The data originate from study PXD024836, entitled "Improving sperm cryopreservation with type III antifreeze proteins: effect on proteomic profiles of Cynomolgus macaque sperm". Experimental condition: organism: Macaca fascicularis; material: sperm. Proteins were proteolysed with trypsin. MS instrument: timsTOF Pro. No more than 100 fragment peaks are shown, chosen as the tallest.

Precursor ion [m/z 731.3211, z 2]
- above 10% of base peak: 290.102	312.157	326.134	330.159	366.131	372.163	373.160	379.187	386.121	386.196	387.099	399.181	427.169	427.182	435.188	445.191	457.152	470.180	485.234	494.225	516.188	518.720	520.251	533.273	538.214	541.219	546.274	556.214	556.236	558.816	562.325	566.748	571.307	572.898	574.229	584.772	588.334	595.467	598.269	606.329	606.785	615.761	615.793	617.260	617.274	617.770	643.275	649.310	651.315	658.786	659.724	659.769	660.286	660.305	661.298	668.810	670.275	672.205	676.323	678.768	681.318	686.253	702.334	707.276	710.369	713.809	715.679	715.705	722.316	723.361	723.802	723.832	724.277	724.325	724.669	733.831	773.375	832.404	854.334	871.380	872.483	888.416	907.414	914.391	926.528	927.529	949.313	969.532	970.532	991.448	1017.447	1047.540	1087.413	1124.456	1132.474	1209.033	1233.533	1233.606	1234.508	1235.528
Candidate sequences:
1) EVTDEDLNN[+0.9840]HFK, probability 0.45
2) EVTDEDLN[+0.9840]NHFK, probability 0.05
Positional isomers that this scan does not fully resolve.
Peak annotations for the leading candidate:
312.16	b3-H2O
330.16	b3
427.18	b4-H2O
445.19	b4
546.27	y4
556.21	b5-H2O
566.75	y9^2
574.23	b5
617.27	y10^2
643.28	y5-NH3
660.31	y5
722.32	precursor-H2O^2
773.38	y6
871.38	y7-NH3
888.42	y7
1017.45	y8
1132.47	y9
1233.53	y10